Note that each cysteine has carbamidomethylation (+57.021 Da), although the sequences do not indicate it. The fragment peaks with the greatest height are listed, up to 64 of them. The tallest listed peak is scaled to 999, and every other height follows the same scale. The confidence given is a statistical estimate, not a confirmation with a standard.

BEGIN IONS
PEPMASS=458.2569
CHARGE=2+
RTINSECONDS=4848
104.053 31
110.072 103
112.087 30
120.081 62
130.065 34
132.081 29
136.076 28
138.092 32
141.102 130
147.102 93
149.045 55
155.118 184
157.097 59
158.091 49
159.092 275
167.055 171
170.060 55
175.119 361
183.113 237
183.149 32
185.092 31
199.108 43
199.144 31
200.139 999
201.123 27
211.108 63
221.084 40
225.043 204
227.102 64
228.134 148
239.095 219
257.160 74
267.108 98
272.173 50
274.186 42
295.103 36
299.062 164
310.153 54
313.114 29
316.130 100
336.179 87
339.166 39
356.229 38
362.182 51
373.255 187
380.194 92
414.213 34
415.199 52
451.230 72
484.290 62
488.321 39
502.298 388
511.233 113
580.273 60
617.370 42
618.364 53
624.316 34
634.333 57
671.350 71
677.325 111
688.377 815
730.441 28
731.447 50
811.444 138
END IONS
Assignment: NLWEVVR
Certainty: 0.99
Modifications: none
Mass error: +2.0 ppm
Protein's organism: Chlamydomonas reinhardtii
Order not fixed by the main ion series: N1-L2
Fragment matches: 112.09 imm(R-NH3) | 158.09 y1-NH3 | 159.09 imm(W) | 175.12 y1 | 199.14 internal VV | 200.14 a2 | 211.11 b2-NH3 | 228.13 b2 | 257.16 y2-NH3 | 274.19 y2 | 316.13 internal WE | 336.18 y5-NH3++ | 356.23 y3-NH3 | 373.26 y3 | 414.21 b3 | 415.20 internal WEV | 484.29 y4-H2O | 502.30 y4 | 624.32 b5-H2O | 671.35 y5-NH3 | 688.38 y5

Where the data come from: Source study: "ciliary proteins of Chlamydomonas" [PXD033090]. Species of origin: Chlamydomonas reinhardtii. Experimental condition: strain: 21gr (CC-1690, mt+); genotype: wild type; material: cilia. Proteolytic enzyme: trypsin. The peptide ions were fragmented by HCD; the mass spectrometer was Q Exactive HF.